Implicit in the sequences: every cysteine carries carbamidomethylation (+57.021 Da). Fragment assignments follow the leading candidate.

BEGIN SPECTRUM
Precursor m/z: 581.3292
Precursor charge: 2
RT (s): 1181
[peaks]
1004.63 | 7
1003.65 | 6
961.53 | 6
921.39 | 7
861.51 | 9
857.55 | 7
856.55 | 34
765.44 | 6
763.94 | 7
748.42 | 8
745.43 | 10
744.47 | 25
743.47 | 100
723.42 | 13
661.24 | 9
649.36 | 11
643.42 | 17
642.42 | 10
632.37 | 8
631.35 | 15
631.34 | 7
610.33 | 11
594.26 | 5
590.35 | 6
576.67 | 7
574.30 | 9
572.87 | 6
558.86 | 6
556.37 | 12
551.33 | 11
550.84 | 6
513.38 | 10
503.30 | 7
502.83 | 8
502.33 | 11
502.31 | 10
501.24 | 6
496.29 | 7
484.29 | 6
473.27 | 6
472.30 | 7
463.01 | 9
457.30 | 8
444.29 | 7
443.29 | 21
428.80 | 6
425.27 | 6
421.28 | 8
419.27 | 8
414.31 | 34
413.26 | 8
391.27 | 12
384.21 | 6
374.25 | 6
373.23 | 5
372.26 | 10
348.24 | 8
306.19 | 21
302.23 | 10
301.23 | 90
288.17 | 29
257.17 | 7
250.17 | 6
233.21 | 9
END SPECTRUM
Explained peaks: y3 (301.23) | y4 (414.31) | y5 (513.38) | y5 2+ (257.17) | y6 (642.42) | y7 (743.47) | y7 2+ (372.26) | y8 (856.55) | y8 2+ (428.80) | y9 (1003.65) | b3 (306.19) | b4 (419.27) | b6 (649.36) | b7 (748.42) | b8 (861.51) | y5-NH3 (496.29) | b3-H2O (288.17) | b6-H2O (631.35) | a4 (391.27) | b5-H2O or y9 2+ (502.31) | y7 M+1 (744.47) | y8 M+1 (857.55)
Top candidate: ASFLTEVIPGK
Conf.: 99%
Mods: none
Molecular formula: C54H88N12O16
Calculated monoisotopic mass: 1160.6441 Da
Error: -0.2 ppm
Bonds covered: 7 of 10
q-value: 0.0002
Taxon: Saccharomyces cerevisiae
Neutral mass: 1160.644 Da
Cleavage: one end was not made by the enzyme
Order taken from the database: A1-S2, P9-K11

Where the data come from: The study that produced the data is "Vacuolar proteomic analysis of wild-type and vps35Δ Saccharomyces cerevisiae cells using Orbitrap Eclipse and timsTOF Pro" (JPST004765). The sample is from Saccharomyces cerevisiae. The proteins were cleaved with trypsin. Fragments were measured at unit resolution, so match them within 0.5 m/z.